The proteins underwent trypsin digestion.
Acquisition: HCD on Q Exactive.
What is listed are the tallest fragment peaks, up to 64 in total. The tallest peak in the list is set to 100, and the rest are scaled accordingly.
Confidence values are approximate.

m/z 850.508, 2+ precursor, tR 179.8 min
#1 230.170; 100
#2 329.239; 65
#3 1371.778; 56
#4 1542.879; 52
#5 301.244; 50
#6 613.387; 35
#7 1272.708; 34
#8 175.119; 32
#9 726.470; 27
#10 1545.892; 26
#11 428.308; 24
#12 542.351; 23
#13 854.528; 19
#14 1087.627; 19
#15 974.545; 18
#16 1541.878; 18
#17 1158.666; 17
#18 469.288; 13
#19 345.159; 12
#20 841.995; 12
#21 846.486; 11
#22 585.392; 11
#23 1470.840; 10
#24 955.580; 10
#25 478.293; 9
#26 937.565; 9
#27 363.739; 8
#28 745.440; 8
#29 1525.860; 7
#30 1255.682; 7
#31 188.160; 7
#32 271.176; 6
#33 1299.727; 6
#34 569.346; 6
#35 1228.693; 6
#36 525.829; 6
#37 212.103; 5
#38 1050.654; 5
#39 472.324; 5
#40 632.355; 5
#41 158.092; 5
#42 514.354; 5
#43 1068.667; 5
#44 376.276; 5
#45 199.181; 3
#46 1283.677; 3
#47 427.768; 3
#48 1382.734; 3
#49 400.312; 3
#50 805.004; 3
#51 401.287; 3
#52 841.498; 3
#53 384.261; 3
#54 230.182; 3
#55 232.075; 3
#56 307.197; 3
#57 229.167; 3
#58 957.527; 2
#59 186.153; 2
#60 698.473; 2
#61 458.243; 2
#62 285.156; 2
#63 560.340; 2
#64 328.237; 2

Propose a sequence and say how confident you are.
{"(tmt)-VVNALQTLC(cam)ALIR": 0.99}

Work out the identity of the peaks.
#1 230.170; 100 intact tag
#2 329.239; 65 b1
#3 1371.778; 56 y12
#4 1542.879; 52 ?
#5 301.244; 50 a1
#6 613.387; 35 b4
#7 1272.708; 34 y11
#8 175.119; 32 y1
#9 726.470; 27 b5
#10 1545.892; 26 ?
#11 428.308; 24 b2
#12 542.351; 23 b3
#13 854.528; 19 b6
#14 1087.627; 19 y9
#15 974.545; 18 y8
#16 1541.878; 18 ?
#17 1158.666; 17 y10
#18 469.288; 13 ?
#19 345.159; 12 int LC(cam)A
#20 841.995; 12 precursor-NH3^2
#21 846.486; 11 y7
#22 585.392; 11 a4
#23 1470.840; 10 ?
#24 955.580; 10 b7
#25 478.293; 9 ?
#26 937.565; 9 b7-H2O
#27 363.739; 8 ?
#28 745.440; 8 y6
#29 1525.860; 7 ?
#30 1255.682; 7 y11-NH3
#31 188.160; 7 ?
#32 271.176; 6 y2-NH3
#33 1299.727; 6 b10
#34 569.346; 6 ?
#35 1228.693; 6 b9
#36 525.829; 6 ?
#37 212.103; 5 ?
#38 1050.654; 5 b8-H2O
#39 472.324; 5 y4
#40 632.355; 5 y5
#41 158.092; 5 y1-NH3
#42 514.354; 5 a3
#43 1068.667; 5 b8
#44 376.276; 5 ?
#45 199.181; 3 ?
#46 1283.677; 3 ?
#47 427.768; 3 ?
#48 1382.734; 3 ?
#49 400.312; 3 a2
#50 805.004; 3 ?
#51 401.287; 3 y3
#52 841.498; 3 precursor-H2O^2
#53 384.261; 3 y3-NH3
#54 230.182; 3 ?
#55 232.075; 3 int C(cam)A
#56 307.197; 3 ?
#57 229.167; 3 ?
#58 957.527; 2 y8-NH3
#59 186.153; 2 ?
#60 698.473; 2 a5
#61 458.243; 2 int LC(cam)AL
#62 285.156; 2 int VNA
#63 560.340; 2 ?
#64 328.237; 2 ?

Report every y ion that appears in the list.
y1, y3, y4, y5, y6, y7, y8, y9, y10, y11 and y12.

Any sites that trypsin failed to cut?
Missed cleavages: none.

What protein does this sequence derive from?
Armadillo-like helical domain-containing protein 3 (ARMH3, Q5T2E6), residues 97 to 109.